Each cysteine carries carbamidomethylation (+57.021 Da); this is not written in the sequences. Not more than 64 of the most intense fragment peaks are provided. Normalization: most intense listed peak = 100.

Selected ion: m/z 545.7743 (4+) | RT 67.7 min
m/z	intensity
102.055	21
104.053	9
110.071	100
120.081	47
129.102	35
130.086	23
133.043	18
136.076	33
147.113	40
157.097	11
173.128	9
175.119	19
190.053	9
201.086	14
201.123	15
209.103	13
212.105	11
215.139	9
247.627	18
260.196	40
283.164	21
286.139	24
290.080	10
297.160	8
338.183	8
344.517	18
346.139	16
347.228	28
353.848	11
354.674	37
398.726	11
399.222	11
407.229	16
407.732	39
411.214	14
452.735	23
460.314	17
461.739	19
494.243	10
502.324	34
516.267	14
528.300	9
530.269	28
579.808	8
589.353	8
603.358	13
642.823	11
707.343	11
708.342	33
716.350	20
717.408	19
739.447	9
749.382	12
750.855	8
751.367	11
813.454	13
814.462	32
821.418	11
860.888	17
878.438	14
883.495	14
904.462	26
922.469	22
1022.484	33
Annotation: 147.113 y1+ | 260.196 y2+ | 347.228 y3+ | 460.314 y4+ | 589.353 y5+ | 749.382 y6+ | 878.438 y7+ | 1022.484 y9+ | 212.105 b3++ | 494.243 b4+ | 247.627 b4++ | 297.160 b5++ | 708.342 b6+ | 354.674 b6++ | 821.418 b7+ | 411.214 b7++ | 922.469 b8+ | 461.739 b8++ | 530.269 b9++ | 353.848 b9+++ | 579.808 b10++ | 716.350 b13++ | 860.888 b15++ | 129.102 y1-H2O+ | 130.086 y1-NH3+ | 904.462 b8-H2O+ | 452.735 b8-H2O++ | 642.823 b12-H2O++ | 707.343 b13-H2O++ | 157.097 VG internal | 173.128 LS-CO internal | 201.086 EA internal | 201.123 LS internal | 215.139 IT internal | 286.139 AVD internal | 290.080 EC internal | 338.183 THV internal | 399.222 AVDI internal | 102.055 Imm-E | 110.071 Imm-H | 133.043 Imm-C(cam)
Likeliest peptide: HREAVDITHVGSECELSLK [0.99]
Mods: only the fixed ones; Precursor error: -0.5 ppm; Share of listed intensity explained: 66%; Cleavages seen: 15 of 18; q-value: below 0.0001; Neutral mass: 2179.068 Da

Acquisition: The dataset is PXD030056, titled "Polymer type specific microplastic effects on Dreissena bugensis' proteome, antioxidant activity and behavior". Species: Dreissena rostriformis bugensis. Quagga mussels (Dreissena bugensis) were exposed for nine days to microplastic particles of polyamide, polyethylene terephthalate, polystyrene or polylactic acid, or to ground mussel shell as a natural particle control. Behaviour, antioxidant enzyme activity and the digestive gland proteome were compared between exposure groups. Cleavage enzyme: trypsin. Instrument used: Q Exactive HF-X.